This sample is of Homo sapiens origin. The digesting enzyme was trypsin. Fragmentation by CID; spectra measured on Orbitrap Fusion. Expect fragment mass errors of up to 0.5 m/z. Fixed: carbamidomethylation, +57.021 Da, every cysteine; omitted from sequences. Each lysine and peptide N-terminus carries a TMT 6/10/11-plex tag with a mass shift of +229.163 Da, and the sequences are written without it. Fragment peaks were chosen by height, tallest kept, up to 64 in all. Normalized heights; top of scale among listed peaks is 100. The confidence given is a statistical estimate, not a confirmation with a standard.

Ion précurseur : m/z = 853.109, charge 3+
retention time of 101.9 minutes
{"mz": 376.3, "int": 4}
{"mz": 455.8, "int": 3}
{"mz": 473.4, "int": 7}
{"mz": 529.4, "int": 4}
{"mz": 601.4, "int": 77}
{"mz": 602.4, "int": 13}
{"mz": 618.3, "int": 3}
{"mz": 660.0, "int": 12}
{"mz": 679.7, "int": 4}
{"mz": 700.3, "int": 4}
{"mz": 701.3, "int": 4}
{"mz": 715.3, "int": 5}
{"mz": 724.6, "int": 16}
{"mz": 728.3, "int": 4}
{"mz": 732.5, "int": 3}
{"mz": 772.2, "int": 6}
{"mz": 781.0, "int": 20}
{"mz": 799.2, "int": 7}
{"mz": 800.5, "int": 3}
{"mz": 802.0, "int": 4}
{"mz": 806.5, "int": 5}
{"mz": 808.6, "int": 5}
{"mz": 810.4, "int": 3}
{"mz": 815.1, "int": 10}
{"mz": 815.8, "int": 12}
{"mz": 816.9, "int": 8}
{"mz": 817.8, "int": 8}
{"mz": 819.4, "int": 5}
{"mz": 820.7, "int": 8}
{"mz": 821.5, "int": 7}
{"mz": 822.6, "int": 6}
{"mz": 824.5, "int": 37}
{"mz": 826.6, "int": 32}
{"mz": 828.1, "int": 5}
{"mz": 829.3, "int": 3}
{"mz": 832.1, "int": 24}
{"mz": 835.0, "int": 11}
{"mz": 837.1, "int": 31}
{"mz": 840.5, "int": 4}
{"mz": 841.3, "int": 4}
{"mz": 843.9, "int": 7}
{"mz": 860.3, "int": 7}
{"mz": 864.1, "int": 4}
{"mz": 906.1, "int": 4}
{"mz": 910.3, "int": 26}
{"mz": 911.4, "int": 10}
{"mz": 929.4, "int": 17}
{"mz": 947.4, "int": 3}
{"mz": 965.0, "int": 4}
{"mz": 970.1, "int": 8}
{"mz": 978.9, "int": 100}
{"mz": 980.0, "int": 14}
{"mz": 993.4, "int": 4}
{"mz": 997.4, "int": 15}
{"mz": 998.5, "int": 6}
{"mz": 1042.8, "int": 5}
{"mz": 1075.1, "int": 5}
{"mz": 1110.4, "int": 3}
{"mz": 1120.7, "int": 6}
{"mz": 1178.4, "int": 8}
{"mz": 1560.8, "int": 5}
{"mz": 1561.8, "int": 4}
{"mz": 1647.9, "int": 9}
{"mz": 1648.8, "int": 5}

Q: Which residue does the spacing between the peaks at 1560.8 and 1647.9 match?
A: The gap equals 87.1 and corresponds to serine (S), which has a residue mass of 87.0.

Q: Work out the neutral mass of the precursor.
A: The neutral mass is 2556.305 Da, from (m/z − 1.00728) × 3.

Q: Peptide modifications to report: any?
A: Yes, it carries oxidation on M3.

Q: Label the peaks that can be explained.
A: 455.8 is y8 2+, 601.4 is y5, 602.4 is y5 13C, 618.3 is b3, 660.0 is b9 2+, 700.3 is y6, 724.6 is b10 2+, 732.5 is b4, 781.0 is b11 2+, 815.8 is b12-H2O 2+ or b12-NH3 2+, 824.5 is b12 2+, 860.3 is b5, 910.3 is y8, 911.4 is y8 13C, 929.4 is b14 2+ or b6-H2O, 947.4 is b6, 970.1 is b15-H2O 2+, 978.9 is b15 2+, 997.4 is y9, 998.5 is y9 13C, 1110.4 is y10, 1560.8 is b11, 1561.8 is b11 13C, 1647.9 is b12, 1648.8 is b12 13C

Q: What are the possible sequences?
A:
  QLM(ox)NQSQNEELSPLVPVETR (almost certain)